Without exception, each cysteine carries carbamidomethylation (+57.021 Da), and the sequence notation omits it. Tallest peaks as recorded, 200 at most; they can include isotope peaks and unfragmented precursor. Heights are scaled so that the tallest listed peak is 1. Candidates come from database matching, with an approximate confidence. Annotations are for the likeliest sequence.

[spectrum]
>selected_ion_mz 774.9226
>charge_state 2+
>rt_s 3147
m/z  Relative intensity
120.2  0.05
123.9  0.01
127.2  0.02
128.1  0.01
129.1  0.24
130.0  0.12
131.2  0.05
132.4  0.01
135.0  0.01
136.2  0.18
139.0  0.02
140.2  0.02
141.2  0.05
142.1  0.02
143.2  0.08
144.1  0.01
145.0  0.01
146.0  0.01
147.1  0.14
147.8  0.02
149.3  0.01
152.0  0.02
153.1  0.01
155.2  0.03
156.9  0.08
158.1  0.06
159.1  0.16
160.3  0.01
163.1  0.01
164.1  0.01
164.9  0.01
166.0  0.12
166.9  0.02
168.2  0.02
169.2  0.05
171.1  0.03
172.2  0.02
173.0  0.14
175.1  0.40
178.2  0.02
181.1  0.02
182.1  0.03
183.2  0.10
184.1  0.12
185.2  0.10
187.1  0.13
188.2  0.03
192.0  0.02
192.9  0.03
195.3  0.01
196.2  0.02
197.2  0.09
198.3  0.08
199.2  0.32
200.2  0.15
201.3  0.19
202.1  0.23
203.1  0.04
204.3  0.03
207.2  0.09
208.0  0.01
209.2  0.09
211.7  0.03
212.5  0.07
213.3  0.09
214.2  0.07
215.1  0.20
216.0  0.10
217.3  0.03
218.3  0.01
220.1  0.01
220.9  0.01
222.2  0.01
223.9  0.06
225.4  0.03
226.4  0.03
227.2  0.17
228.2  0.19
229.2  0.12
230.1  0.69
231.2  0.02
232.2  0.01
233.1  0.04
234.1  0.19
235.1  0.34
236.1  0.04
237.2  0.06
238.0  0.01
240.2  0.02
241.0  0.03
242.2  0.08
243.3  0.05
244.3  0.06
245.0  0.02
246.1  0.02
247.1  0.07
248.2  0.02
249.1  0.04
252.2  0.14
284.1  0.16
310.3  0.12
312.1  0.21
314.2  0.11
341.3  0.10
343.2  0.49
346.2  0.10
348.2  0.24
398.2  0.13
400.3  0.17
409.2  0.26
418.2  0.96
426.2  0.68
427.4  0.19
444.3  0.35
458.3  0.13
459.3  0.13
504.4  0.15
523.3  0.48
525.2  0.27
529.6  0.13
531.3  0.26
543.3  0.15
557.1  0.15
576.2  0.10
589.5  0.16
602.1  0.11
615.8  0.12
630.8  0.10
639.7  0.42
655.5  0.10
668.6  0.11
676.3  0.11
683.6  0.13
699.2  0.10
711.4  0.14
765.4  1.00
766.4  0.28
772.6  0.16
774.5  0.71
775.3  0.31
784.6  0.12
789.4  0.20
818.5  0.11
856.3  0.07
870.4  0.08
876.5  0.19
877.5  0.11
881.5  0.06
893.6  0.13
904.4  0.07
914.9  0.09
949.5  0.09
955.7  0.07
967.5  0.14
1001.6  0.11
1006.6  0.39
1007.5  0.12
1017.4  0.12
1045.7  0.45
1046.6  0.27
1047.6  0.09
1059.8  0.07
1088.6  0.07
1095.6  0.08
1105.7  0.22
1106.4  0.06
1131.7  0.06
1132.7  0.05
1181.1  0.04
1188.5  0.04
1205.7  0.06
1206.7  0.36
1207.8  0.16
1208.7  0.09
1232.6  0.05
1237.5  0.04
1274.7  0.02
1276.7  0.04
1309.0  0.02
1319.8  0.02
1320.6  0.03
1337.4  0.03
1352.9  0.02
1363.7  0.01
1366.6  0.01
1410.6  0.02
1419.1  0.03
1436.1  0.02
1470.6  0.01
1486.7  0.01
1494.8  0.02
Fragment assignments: 147.1: y1, 234.1: y2, 418.2: y4, 531.3: y5, 765.4: y7, 893.6: y8, 1006.6: y9, 1105.7: y10, 1206.7: y11, 230.1: b2, 343.2: b3, 444.3: b4, 543.3: b5, 784.6: b7, 881.5: b8, 1131.7: b10, 129.1: y1-H2O, 400.3: y4-H2O, 876.5: y8-NH3, 1088.6: y10-NH3, 426.2: b4-H2O, 525.2: b5-H2O, 1001.6: b9-NH3, 202.1: a2, 427.4: b4-H2O 13C, 877.5: y8-NH3 13C, 1007.5: y9 13C, 1132.7: b10 13C, 1207.8: y11 13C
Peptide candidates:
  NDLTVLQPHLPSSK | 99%
Elemental formula: C68H113N19O22
Calculated mass: 1547.8308 Da
Matched intensity: 36%
Bond coverage: 11 of 13
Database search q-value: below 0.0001
Neutral mass: 1547.831 Da
Order not shown by the fragments: N1-D2, P11-S12

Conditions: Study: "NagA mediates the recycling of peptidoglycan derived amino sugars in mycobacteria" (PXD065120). Species sampled: Mycolicibacterium smegmatis. Experimental condition: material: whole cells; medium: Middlebrook 7H9; time: mid-exponential phase (OD600 0.8); genotype: wild type. Proteolysis was carried out with trypsin. These spectra were measured on Orbitrap Fusion. Fragment m/z values are accurate only to about 0.5.